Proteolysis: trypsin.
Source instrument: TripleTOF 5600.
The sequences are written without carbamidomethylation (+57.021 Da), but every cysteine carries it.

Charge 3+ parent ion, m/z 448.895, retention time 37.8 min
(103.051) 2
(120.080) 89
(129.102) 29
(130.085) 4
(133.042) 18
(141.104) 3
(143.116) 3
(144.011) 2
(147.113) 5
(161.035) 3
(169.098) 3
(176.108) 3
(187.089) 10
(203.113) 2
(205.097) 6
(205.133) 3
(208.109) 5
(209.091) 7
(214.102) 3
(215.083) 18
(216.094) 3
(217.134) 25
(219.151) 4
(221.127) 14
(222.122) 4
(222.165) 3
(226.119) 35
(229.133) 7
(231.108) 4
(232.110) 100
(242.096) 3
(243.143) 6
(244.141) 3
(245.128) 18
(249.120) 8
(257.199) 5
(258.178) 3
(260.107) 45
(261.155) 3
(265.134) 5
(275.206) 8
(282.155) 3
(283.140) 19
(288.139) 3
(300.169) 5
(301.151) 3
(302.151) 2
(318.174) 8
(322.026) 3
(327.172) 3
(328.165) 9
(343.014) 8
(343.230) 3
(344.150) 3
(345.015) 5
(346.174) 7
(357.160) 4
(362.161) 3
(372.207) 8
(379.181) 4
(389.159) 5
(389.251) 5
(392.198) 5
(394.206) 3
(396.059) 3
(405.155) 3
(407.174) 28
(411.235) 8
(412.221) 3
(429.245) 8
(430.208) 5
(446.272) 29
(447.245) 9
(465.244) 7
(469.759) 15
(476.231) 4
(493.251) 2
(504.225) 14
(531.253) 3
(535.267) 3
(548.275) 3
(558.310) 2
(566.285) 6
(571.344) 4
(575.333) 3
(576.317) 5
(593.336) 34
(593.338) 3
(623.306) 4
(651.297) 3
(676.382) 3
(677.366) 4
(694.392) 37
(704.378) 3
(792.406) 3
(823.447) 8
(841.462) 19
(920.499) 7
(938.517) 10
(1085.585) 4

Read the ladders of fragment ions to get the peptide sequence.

Neutral precursor mass: 1343.663 Da, from m/z 448.895 at charge 3+.

The y series is read from the C-terminus and starts from water plus a proton (19.018):
y1 147.113: +128.095 = K
y2 275.206: +128.093 = K
y3 389.251: +114.045 = N
y4 446.272: +57.021 = G
y5 593.338: +147.066 = F
y6 694.392: +101.054 = T
y7 841.462: +147.070 = F
y8 938.517: +97.055 = P
y9 1085.585: +147.068 = F
From the last y ion to the intact peptide (MH+): 259.09 = a gap (could be C(+57.02) + V, or M + Q, in either order)

The b-ion series, read from the N-terminus, with a start of 1.007 (one proton):
b2 260.107: +259.100 = a gap (could be C(+57.02) + V, or M + Q, in either order)
b3 407.174: +147.067 = F
b4 504.225: +97.051 = P
b5 651.297: +147.072 = F

The steps fix [259.100]FPFTFGNKK, where a mass stands for residues that they leave open.

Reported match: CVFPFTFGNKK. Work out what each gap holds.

259.100: C(cam)V, 259.099 by calculation
Calculated mass 1343.670 Da; observed 1343.663 Da.

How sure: near certain, 99%
Identified fragments: 120.080 imm F, 129.102 y1-H2O, 130.085 y1-NH3, 133.042 a1, 147.113 y1, 205.097 internal FG, 217.134 internal FP-CO, 232.110 a2, 242.096 b2-H2O, 245.128 internal FP, 257.199 y2-H2O, 258.178 y2-NH3, 260.107 b2, 275.206 y2, 300.169 internal GNK, 328.165 internal PFT-H2O, 346.174 internal PFT, 379.181 a3, 389.159 b3-H2O, 389.251 y3, 392.198 internal FPF, 407.174 b3, 412.221 y7-H2O 2+, 429.245 y4-NH3, 446.272 y4, 469.759 y8 2+, 476.231 a4, 504.225 b4, 576.317 y5-NH3, 593.338 y5, 623.306 a5, 651.297 b5, 676.382 y6-H2O, 677.366 y6-NH3, 694.392 y6, 823.447 y7-H2O, 841.462 y7, 920.499 y8-H2O, 938.517 y8, 1085.585 y9